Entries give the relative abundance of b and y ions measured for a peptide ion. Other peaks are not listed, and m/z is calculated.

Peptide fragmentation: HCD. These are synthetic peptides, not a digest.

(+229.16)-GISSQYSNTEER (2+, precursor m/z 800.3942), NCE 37
175.119 (I=100) y1;
304.162 (I=96) y2;
702.398 (I=90) b5;
287.192 (I=69) b1;
1200.513 (I=62) y10;
865.462 (I=52) b6;
400.276 (I=49) b2;
487.308 (I=36) b3;
1425.670 (I=34) b11;
952.494 (I=32) b7;
1066.537 (I=30) b8;
574.340 (I=28) b4;
1113.481 (I=26) y9;
1296.627 (I=26) b10;
898.390 (I=22) y7;
735.327 (I=19) y6;
1313.597 (I=16) y11;
1026.449 (I=14) y8;
534.252 (I=12) y4;
1167.584 (I=11) b9;
648.295 (I=10) y5

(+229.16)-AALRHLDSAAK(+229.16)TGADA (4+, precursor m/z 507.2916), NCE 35
531.659 (I=100) b11+++;
646.370 (I=66) b15+++;
584.349 (I=64) b13+++;
503.803 (I=46) b7++;
608.028 (I=43) b14+++;
582.838 (I=32) b9++;
205.082 (I=30) y2;
565.342 (I=25) b12+++;
547.319 (I=20) b8++;
336.205 (I=9) b7+++;
365.215 (I=9) b8+++;
618.357 (I=8) b10++;
388.894 (I=5) b9+++;
389.748 (I=5) b5++;
321.218 (I=4) b4++;
434.188 (I=4) y5;
446.290 (I=4) b6++;
276.119 (I=2) y3;
412.573 (I=2) b10+++;
791.446 (I=2) y6;
301.207 (I=1) b1;
333.140 (I=1) y4;
372.244 (I=1) b2;
862.483 (I=1) y7

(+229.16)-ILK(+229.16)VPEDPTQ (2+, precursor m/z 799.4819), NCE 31
627.397 (I=100) b7++;
912.665 (I=8) b4;
726.447 (I=7) b9++;
813.596 (I=7) b3;
569.884 (I=6) b6++;
345.177 (I=5) y3;
686.299 (I=5) y6;
1253.787 (I=5) b7;
343.254 (I=4) b1;
456.338 (I=3) b2;
675.924 (I=3) b8++;
147.076 (I=2) y1;
460.204 (I=2) y4;
1255.710 (I=2) y9;
248.124 (I=1) y2;
785.368 (I=1) y7;
1138.760 (I=1) b6

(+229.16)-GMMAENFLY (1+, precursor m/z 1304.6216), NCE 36
863.395 (I=100) b6;
549.273 (I=92) b3;
418.232 (I=82) b2;
749.352 (I=80) b5;
620.310 (I=65) b4;
287.192 (I=35) b1;
1010.464 (I=21) b7;
1123.548 (I=4) b8;
295.165 (I=1) y2

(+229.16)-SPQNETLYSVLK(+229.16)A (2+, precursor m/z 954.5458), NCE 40
317.202 (I=100) b1;
447.313 (I=59) y2;
560.397 (I=52) y3;
886.447 (I=40) b6;
785.399 (I=38) b5;
746.497 (I=37) y5;
909.561 (I=29) y6;
999.531 (I=27) b7;
656.357 (I=25) b4;
542.314 (I=24) b3;
659.465 (I=20) y4;
1162.594 (I=16) b8;
1249.626 (I=13) b9;
1022.645 (I=10) y7;
1123.692 (I=8) y8;
1348.695 (I=4) b10;
1366.778 (I=4) y10;
1591.889 (I=4) y12;
414.255 (I=3) b2;
1252.735 (I=3) y9;
1461.779 (I=3) b11

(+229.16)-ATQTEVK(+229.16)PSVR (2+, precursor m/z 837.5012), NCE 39
301.207 (I=100) b1;
458.272 (I=97) y4;
175.119 (I=85) y1;
1373.795 (I=83) y10;
402.255 (I=75) b2;
760.404 (I=67) b5;
914.598 (I=58) y6;
1144.689 (I=58) y8;
608.869 (I=56) b7++;
687.401 (I=47) y10++;
1043.641 (I=45) y7;
1216.730 (I=41) b7;
859.472 (I=38) b6;
1272.747 (I=37) y9;
530.314 (I=36) b3;
631.361 (I=36) b4

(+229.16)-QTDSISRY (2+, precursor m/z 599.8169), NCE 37
574.303 (I=100) b3;
625.330 (I=75) y5;
661.335 (I=72) b4;
774.419 (I=28) b5;
509.280 (I=24) b7++;
861.452 (I=24) b6;
459.276 (I=11) b2;
182.081 (I=9) y1;
740.357 (I=7) y6;
841.405 (I=6) y7;
338.182 (I=5) y2;
358.229 (I=5) b1;
425.214 (I=4) y3;
538.298 (I=3) y4

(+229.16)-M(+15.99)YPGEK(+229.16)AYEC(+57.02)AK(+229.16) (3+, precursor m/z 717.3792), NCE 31
805.934 (I=100) y10++;
887.466 (I=56) y11++;
664.376 (I=34) y7++;
607.344 (I=26) y3;
377.206 (I=23) b1;
736.386 (I=21) y4;
899.449 (I=21) y5;
540.269 (I=19) b2;
707.876 (I=18) b8++;
772.397 (I=17) b9++;
970.487 (I=16) y6;
376.276 (I=15) y1;
626.344 (I=13) b7++;
590.825 (I=11) b6++;
447.313 (I=10) y2;
823.386 (I=9) b5;
757.408 (I=7) y9++;
852.412 (I=5) b10++;
728.897 (I=3) y8++

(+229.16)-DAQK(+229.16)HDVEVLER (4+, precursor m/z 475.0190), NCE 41
451.279 (I=100) b4++;
385.217 (I=39) b6+++;
175.119 (I=29) y1;
516.314 (I=26) y4;
645.357 (I=25) y5;
744.425 (I=19) y6;
417.246 (I=18) y3;
577.322 (I=18) b6++;
416.234 (I=17) b2;
345.197 (I=16) b1;
544.293 (I=13) b3;
859.452 (I=12) y7;
346.875 (I=9) b5+++;
519.808 (I=8) b5++;
304.162 (I=6) y2;
418.240 (I=5) b7+++;
691.377 (I=5) b8++;
461.254 (I=4) b8+++;
996.511 (I=4) y8;
498.759 (I=3) y8++;
626.856 (I=2) b7++;
677.388 (I=2) y9++

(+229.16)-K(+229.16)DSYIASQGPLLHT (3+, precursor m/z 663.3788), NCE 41
704.895 (I=100) b9++;
257.124 (I=83) y2;
351.731 (I=65) b2++;
568.839 (I=63) b6++;
533.321 (I=62) b5++;
476.779 (I=59) b4++;
612.355 (I=35) b7++;
676.385 (I=29) b8++;
395.247 (I=26) b3++;
952.550 (I=10) b4;
1065.635 (I=9) b5;
702.455 (I=8) b2;
1136.672 (I=8) b6;
370.208 (I=7) y3;
753.422 (I=6) b10++;
1408.784 (I=6) b9;
809.964 (I=5) b11++;
1223.704 (I=5) b7;
294.218 (I=4) b1++;
587.428 (I=3) b1;
789.487 (I=3) b3;
1351.762 (I=3) b8;
120.066 (I=2) y1;
580.345 (I=2) y5;
637.367 (I=2) y6;
129.066 (I=1) y2++

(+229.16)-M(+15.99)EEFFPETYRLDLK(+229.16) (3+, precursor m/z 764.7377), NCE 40
376.276 (I=100) y1;
489.360 (I=88) y2;
569.345 (I=35) y7++;
717.471 (I=33) y4;
604.387 (I=30) y3;
1363.778 (I=27) y9;
682.393 (I=22) y9++;
829.461 (I=15) y11++;
958.504 (I=15) y13++;
755.927 (I=13) y10++;
782.359 (I=12) b4;
893.982 (I=12) y12++;
518.821 (I=10) y6++;
635.291 (I=10) b3;
929.428 (I=9) b5;
1916.930 (I=7) b13;
377.206 (I=6) b1;
1510.847 (I=6) y10;
506.248 (I=4) b2;
1137.683 (I=4) y7;
437.290 (I=3) y5++;
1657.915 (I=3) y11;
873.572 (I=2) y5;
902.427 (I=2) b12++;
1266.725 (I=2) y8;
633.866 (I=1) y8++

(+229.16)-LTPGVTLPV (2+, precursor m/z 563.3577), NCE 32
215.139 (I=100) y2;
798.492 (I=41) b6;
911.576 (I=36) b7;
444.302 (I=17) b2;
697.445 (I=13) b5;
598.376 (I=9) b4;
343.254 (I=5) b1;
328.223 (I=3) y3

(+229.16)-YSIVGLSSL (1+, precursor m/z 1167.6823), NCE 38
480.266 (I=100) b2;
593.350 (I=59) b3;
393.234 (I=38) b1;
749.440 (I=37) b5;
692.418 (I=28) b4;
575.340 (I=13) y6;
862.524 (I=7) b6;
949.556 (I=4) b7;
219.134 (I=2) y2;
306.166 (I=1) y3